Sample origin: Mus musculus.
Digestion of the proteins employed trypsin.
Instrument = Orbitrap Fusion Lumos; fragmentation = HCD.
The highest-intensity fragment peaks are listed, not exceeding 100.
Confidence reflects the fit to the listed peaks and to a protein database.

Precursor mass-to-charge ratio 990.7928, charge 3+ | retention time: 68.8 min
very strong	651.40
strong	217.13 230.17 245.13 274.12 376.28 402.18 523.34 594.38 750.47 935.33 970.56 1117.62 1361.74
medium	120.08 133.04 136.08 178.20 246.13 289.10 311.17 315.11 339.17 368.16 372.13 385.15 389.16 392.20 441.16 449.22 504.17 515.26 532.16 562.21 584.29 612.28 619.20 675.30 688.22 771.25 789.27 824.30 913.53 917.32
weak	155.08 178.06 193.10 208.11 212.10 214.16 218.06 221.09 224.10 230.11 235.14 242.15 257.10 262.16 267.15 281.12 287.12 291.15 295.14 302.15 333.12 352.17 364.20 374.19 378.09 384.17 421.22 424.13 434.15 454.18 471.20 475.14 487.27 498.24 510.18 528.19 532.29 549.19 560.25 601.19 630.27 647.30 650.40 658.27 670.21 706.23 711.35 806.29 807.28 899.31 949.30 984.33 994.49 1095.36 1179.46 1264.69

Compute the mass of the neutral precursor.
Computed: 2969.357 Da. Method: (m/z − 1.00728) × 3.

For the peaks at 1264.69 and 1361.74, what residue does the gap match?
Difference 97.05, in line with proline (P) (residue mass 97.05).

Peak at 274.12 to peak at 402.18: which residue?
The gap is 128.06, which matches glutamine (Q), residue mass 128.06.

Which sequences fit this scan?
LC(cam)QLC(cam)PGC(cam)GC(cam)SSTQPFFGYVGAFK(tmt), probability 99%

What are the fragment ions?
376.28 -> y1 | 523.34 -> y2 | 594.38 -> y3 | 651.40 -> y4 | 750.47 -> y5 | 913.53 -> y6 | 970.56 -> y7 | 1117.62 -> y8 | 1264.69 -> y9 | 1361.74 -> y10 | 274.12 -> b2 | 402.18 -> b3 | 515.26 -> b4 | 675.30 -> b5 | 384.17 -> b3-H2O | 385.15 -> b3-NH3 | 498.24 -> b4-NH3 | 658.27 -> b5-NH3 | 246.13 -> a2 | 374.19 -> a3 | 487.27 -> a4 | 647.30 -> a5 | 155.08 -> internal PG | 193.10 -> internal GY-CO | 212.10 -> internal TQ-H2O | 214.16 -> internal QL-CO | 217.13 -> internal PF-CO | 218.06 -> internal GC(cam) | 221.09 -> internal GY | 230.11 -> internal TQ | 242.15 -> internal QL | 245.13 -> internal PF | 267.15 -> internal FF-CO | 289.10 -> internal C(cam)Q | 295.14 -> internal FF | 315.11 -> internal C(cam)PG | 352.17 -> internal FFG | 368.16 -> internal FGY | 372.13 -> internal PGC(cam)G | 378.09 -> internal C(cam)GC(cam) | 392.20 -> internal PFF | 449.22 -> internal PFFG | 475.14 -> internal C(cam)PGC(cam) | 532.16 -> internal PGC(cam)GC(cam) | 562.21 -> internal C(cam)QLC(cam) | 612.28 -> internal PFFGY | 619.20 -> internal PGC(cam)GC(cam)S | 711.35 -> internal PFFGYV | 120.08 -> immonium F | 133.04 -> immonium C(cam) | 136.08 -> immonium Y | 230.17 -> cleaved tag

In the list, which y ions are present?
y1, y2, y3, y4, y5, y6, y7, y8, y9 and y10.

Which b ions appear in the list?
b2, b3, b4 and b5.

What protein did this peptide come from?
Serotransferrin (Tf, Q921I1), residues 189 to 212; it is shared, with other genes numbering 1.

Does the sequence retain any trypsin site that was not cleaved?
Count: 0.